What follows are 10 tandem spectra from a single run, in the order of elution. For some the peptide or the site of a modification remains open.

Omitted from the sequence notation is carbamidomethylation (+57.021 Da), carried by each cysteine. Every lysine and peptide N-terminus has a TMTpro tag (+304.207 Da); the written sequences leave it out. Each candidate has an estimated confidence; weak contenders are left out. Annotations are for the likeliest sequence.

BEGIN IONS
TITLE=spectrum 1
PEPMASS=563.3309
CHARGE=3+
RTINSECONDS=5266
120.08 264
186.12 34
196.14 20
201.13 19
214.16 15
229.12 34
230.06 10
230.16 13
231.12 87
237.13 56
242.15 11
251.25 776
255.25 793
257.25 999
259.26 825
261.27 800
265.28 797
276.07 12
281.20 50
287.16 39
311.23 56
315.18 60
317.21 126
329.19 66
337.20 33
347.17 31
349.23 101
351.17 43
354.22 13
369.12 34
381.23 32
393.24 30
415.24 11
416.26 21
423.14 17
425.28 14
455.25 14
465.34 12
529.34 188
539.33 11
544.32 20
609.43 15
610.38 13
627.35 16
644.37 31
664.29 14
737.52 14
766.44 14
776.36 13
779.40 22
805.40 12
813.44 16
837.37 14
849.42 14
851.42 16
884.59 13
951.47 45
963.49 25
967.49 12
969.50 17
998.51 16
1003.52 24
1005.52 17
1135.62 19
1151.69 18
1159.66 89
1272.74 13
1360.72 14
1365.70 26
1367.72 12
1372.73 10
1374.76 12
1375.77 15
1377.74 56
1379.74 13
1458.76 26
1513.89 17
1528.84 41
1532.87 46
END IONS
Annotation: 416.26 -> y3, 529.34 -> y4, 644.37 -> y5, 951.47 -> y7, 737.52 -> b1, 884.59 -> b2, 1159.66 -> b4, 1272.74 -> b5, 1513.89 -> b7, 627.35 -> y5-NH3, 120.08 -> imm. F
Putative IDs: {"KFCDIQIR": "probable"}
Bonds covered: 6 of 7

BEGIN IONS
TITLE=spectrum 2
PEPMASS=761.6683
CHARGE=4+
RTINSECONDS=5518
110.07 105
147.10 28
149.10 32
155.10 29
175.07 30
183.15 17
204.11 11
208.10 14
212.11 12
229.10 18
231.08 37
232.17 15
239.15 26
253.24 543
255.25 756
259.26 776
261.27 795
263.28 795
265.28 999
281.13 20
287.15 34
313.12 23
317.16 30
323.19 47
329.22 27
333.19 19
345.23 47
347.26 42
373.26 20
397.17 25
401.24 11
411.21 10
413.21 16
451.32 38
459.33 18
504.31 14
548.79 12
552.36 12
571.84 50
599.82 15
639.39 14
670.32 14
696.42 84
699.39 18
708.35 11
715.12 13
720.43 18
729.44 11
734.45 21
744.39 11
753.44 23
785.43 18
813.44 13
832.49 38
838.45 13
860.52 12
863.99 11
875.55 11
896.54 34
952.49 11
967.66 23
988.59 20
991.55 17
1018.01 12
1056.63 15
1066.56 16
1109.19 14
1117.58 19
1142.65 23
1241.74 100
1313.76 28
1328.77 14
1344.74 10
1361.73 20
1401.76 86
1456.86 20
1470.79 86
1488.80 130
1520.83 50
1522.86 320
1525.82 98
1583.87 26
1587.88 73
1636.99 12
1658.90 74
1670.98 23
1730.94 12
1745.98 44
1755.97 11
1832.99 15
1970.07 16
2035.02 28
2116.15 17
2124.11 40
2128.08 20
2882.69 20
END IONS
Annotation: 451.32 -> y1, 552.36 -> y2, 639.39 -> y3, 696.42 -> y4, 896.54 -> y6, 1142.65 -> b6, 571.84 -> b6++, 1241.74 -> b7, 1401.76 -> b8, 1488.80 -> b9, 1587.88 -> b10, 1658.90 -> b11, 1832.99 -> b13, 2035.02 -> b15, 1018.01 -> b15++, 813.44 -> y14-NH3++, 1470.79 -> b9-H2O, 785.43 -> b10-H2O++
Putative IDs: {"KGSSSSVCSVASSSDISLGSTK": "probable"}
Bonds covered: 13 of 21

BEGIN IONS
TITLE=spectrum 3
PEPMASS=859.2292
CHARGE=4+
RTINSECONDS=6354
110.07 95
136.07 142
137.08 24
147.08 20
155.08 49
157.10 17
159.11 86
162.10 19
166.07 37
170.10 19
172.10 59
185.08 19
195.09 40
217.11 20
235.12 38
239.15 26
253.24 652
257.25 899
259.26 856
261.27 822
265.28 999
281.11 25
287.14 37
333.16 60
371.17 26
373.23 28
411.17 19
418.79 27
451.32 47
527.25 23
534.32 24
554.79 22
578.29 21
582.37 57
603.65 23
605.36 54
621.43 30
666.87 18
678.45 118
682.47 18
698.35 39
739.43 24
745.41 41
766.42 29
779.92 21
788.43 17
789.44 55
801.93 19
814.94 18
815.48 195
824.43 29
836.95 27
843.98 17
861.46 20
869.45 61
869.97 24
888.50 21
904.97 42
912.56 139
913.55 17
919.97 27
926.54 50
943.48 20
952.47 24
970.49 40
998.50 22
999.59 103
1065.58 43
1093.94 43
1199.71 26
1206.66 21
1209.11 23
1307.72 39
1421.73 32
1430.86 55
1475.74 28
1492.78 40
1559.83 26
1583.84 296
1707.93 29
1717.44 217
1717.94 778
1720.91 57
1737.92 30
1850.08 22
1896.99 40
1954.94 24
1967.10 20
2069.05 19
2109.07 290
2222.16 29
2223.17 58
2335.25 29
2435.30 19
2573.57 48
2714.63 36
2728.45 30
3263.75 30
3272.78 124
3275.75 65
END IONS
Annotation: 451.32 -> y1, 621.43 -> y3, 678.45 -> y4, 912.56 -> y6, 999.59 -> y7, 418.79 -> b2++, 1583.84 -> b9, 1737.92 -> b11, 869.45 -> b11++, 904.97 -> b12++, 2223.17 -> b16, 2435.30 -> b18, 2109.07 -> y18-NH3, 1720.91 -> b11-NH3, 1717.44 -> prec++, 110.07 -> imm. H, 1717.94 -> prec++ isotope
Putative IDs: {"VKPSNSSCDPGASVDIIVSPHGGLK": "probable"}
Bonds covered: 10 of 24

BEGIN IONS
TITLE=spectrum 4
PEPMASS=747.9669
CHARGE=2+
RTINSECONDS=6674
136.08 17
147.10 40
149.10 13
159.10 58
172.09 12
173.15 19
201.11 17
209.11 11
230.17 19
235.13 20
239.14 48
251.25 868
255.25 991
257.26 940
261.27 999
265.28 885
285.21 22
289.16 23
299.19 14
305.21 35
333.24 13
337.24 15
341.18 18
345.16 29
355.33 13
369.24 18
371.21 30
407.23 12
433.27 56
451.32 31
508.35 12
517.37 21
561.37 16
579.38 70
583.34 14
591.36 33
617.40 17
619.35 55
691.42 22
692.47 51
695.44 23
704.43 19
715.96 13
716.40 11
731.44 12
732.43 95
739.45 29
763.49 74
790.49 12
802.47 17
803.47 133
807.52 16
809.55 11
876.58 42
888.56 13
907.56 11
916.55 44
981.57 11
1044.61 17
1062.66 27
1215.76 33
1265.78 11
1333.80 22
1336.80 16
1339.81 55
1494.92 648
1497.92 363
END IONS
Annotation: 451.32 -> y1, 579.38 -> y2, 692.47 -> y3, 763.49 -> y4, 876.58 -> y5, 1062.66 -> y6, 433.27 -> b1, 619.35 -> b2, 732.43 -> b3, 803.47 -> b4, 916.55 -> b5, 1044.61 -> b6, 561.37 -> y2-H2O, 591.36 -> a2, 888.56 -> a5, 739.45 -> prec-NH3++, 1494.92 -> prec, 305.21 -> tag ion
Putative IDs: {"QWLAIQK": "probable"}
Bonds covered: 6 of 6

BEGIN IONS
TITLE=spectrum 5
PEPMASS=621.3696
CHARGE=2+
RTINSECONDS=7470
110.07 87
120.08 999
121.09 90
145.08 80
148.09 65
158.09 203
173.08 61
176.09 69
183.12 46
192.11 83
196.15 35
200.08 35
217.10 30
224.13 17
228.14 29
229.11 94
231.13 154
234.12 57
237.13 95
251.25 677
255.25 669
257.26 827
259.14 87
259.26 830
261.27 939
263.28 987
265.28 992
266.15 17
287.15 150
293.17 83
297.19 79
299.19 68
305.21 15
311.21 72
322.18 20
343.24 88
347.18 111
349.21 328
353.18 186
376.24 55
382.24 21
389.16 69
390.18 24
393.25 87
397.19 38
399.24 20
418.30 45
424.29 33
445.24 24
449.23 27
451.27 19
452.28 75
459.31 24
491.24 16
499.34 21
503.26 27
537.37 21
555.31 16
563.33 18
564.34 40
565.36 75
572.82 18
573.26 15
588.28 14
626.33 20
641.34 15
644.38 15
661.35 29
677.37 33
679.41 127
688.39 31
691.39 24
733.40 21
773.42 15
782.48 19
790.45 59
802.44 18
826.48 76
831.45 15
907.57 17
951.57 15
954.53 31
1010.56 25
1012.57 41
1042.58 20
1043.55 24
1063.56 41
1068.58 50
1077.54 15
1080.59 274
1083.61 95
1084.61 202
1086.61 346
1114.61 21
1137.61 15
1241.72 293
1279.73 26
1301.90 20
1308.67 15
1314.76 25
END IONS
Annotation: 563.33 -> y4, 677.37 -> y5, 790.45 -> y6, 452.28 -> b1, 565.36 -> b2, 679.41 -> b3, 826.48 -> b4, 954.53 -> b5, 158.09 -> y1-NH3, 399.24 -> y3-NH3, 424.29 -> a1, 537.37 -> a2, 1241.72 -> prec, 120.08 -> imm. F, 305.21 -> tag ion, 121.09 -> imm. F isotope
Putative IDs: {"FINFQLR": "probable"}
Bonds covered: 5 of 6

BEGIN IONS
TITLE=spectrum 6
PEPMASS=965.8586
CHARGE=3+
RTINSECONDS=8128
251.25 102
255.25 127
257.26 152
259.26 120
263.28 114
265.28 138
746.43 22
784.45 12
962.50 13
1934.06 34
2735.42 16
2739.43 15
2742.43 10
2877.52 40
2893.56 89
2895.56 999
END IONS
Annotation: 784.45 -> y4, 1934.06 -> y11, 962.50 -> b6, 746.43 -> b8++, 2895.56 -> prec
Putative IDs: {"VGNCNIPKPNFFDFEGK": "uncertain"}

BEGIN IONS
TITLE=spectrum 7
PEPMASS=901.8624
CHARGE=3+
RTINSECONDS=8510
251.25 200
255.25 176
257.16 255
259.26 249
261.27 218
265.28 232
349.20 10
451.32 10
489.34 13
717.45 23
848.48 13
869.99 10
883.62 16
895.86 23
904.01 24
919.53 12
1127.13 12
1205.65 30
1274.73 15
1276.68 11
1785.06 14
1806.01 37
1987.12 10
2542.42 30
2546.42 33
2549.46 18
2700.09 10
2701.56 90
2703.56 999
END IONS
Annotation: 451.32 -> y1, 883.62 -> y2, 1785.06 -> y11, 1987.12 -> y13, 489.34 -> b2, 717.45 -> b4, 848.48 -> b5, 919.53 -> b6, 1205.65 -> b9, 1276.68 -> b10, 1127.13 -> b16++, 895.86 -> prec-H2O+++, 2703.56 -> prec
Putative IDs: {"LALDMATNAACASLLKK": "probable"}
Bonds covered: 8 of 16
Protein's organism: Cricetulus griseus

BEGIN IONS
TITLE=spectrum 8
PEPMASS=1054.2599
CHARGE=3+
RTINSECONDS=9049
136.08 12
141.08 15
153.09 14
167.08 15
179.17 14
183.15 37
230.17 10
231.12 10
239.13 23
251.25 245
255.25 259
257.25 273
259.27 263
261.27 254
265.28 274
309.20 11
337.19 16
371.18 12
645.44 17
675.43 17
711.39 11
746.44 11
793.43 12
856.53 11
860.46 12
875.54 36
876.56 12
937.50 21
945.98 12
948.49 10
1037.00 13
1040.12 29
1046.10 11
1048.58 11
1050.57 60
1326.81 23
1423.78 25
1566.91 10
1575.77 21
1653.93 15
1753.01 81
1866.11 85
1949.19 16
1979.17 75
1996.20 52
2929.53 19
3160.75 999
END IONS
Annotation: 746.44 -> y7++, 937.50 -> b7, 1050.57 -> b8, 1423.78 -> b11, 1048.58 -> prec-NH3+++, 3160.75 -> prec, 136.08 -> imm. Y
Putative IDs: {"QSGSTTALPLYFVGLYCDKK": "uncertain"}

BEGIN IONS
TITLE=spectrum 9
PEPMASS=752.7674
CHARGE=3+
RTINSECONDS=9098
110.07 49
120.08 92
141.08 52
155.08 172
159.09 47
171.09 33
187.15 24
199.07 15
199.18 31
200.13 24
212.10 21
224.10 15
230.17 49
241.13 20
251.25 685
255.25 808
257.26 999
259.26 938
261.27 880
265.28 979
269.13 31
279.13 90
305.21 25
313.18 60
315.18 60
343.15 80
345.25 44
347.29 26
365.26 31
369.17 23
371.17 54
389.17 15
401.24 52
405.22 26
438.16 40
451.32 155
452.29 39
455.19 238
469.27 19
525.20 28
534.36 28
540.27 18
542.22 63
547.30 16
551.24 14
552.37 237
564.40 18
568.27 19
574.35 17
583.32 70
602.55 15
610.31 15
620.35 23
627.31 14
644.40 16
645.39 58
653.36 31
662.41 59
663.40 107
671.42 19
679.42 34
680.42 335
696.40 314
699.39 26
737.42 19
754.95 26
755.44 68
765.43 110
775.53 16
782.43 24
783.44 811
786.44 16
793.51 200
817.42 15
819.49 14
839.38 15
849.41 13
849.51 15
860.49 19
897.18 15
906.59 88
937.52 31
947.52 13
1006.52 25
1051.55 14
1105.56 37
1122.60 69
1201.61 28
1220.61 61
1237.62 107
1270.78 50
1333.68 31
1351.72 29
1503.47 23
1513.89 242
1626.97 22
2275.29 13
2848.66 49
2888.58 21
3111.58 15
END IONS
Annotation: 451.32 -> y1, 552.37 -> y2, 680.42 -> y3, 793.51 -> y4, 906.59 -> y5, 583.32 -> b2, 696.40 -> b3, 783.44 -> b4, 937.52 -> b6, 1051.55 -> b7, 1122.60 -> b8, 1237.62 -> b9, 662.41 -> y3-H2O, 663.40 -> y3-NH3, 765.43 -> b4-H2O, 1105.56 -> b8-NH3, 1333.68 -> b10-NH3, 755.44 -> a4, 455.19 -> int. PGNAD, 568.27 -> int. PGNADI, 120.08 -> imm. F, 305.21 -> tag ion
Putative IDs: {"FMLSPGNADILIQTK": "secure"}
Bonds covered: 12 of 14

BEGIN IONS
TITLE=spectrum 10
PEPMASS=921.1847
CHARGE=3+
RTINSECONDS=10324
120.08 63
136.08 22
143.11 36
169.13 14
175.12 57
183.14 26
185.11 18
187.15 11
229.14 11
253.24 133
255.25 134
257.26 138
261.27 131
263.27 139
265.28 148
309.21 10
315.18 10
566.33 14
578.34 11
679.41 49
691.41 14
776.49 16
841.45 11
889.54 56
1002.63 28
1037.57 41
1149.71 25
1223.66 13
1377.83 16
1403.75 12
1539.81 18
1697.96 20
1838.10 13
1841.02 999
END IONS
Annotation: 175.12 -> y1, 841.45 -> y9, 1037.57 -> y11, 566.33 -> b2, 679.41 -> b3, 889.54 -> b5, 1002.63 -> b6, 1149.71 -> b7, 120.08 -> imm. F, 136.08 -> imm. Y
Putative IDs: {"NFLPILFNLYGQPVAAGEAAVPR": "probable"}
Bonds covered: 8 of 22

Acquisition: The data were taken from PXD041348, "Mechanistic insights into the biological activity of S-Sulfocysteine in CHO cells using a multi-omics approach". organism=Cricetulus griseus. Sample details: run type: fraction series; strain: CHO-K1 GS; material: cells; extract: tryptic peptides, high pH reversed-phase fraction; fraction: fraction 4. The enzyme used for digestion was trypsin. The mass spectrometer was timsTOF Pro.